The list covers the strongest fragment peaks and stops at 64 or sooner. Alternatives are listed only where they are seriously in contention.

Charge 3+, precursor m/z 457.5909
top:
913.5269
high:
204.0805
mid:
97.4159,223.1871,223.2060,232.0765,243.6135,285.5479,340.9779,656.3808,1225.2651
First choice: C(cam)AIIASVANRPAK 90%
Monoisotopic mass: 1369.7500 Da
Precursor error: +0.6 ppm
Share of listed intensity explained: 63%
Taxon: Nitrososphaera viennensis
Precursor neutral mass: 1369.751 Da
Assigned peaks: a2 (204.0805); b2 (232.0765); y6 (656.3808); y9 (913.5269)

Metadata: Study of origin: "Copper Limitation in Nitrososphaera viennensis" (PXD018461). The sample was taken from Nitrososphaera viennensis EN76. The sample: strain: EN76; material: cells; treatment: copper limitation (TETA chelator); time: 13 days; extract: TRIzol protein extract. Digest: trypsin. The peptides were measured on Q Exactive Plus. Processing: isotope clusters collapsed and converted to charge 1; other peaks left as measured.